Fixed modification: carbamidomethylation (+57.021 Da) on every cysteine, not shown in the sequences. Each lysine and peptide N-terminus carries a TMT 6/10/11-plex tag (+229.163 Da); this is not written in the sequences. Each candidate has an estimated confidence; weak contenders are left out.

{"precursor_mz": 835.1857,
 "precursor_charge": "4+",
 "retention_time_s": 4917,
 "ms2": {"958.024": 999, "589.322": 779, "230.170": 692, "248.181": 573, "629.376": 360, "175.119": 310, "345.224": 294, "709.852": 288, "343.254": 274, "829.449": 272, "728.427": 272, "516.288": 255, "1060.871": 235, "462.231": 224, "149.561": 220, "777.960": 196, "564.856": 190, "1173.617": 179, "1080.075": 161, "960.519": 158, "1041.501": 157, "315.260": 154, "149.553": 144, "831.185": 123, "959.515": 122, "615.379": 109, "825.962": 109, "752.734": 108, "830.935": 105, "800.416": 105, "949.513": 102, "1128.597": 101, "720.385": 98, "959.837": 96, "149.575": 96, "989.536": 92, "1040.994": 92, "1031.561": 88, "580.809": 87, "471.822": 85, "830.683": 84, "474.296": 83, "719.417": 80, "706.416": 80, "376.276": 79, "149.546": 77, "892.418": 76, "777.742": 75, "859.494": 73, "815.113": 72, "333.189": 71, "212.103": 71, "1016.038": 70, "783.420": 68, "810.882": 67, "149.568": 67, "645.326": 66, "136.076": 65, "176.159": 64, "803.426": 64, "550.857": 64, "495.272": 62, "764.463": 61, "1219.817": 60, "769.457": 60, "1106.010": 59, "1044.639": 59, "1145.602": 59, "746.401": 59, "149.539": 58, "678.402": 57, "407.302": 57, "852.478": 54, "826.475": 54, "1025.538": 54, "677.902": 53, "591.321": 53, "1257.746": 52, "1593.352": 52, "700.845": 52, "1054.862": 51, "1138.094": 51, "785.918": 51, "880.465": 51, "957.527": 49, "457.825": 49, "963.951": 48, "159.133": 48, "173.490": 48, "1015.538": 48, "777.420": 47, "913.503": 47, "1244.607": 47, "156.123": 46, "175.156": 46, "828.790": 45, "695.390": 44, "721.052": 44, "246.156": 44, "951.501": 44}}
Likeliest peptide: LLKEGEEPTVYSDEEEPKDESAR
Chance of being right: 99%
Molecular formula: C136[13C]12H236N31[15N]3O52 | Calculated mass: 3336.7181 Da | Precursor mass error: -1.3 ppm | Intensity explained: 40% | Bond coverage: 17 of 22 | Protein match: Membrane-associated progesterone receptor component 1 (PGRMC1, Q95250) | Position in protein: 169-191 | Species: Sus scrofa | Neutral mass: 3336.714 Da
Marked peaks:
y1	175.119
y2	246.156
y3	333.189
y4	462.231
y7	1031.561
y7^2	516.288
y8^2	580.809
y9^2	645.326
y10^2	709.852
y12^2	810.882
y13^2	892.418
y16^2	1040.994
b1	343.254
b3^2	407.302
b4^2	471.822
b6^2	564.856
b7	1257.746
b7^2	629.376
b8^2	677.902
b9^2	728.427
b10^2	777.960
b11^2	859.494
b13^2	960.519
y10-H2O^2	700.845
b9-H2O^2	719.417
b14-H2O^2	1016.038
a1	315.260
p-H2O^4	830.683
p-NH3^4	830.935
immonium Y	136.076
intact tag	230.170
b8^2 iso1	678.402
p-NH3^4 iso1	831.185
y16^2 iso1	1041.501

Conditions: The analysed material came from Sus scrofa domesticus. Digestion: trypsin. Instrument: Orbitrap Fusion; fragmentation: HCD.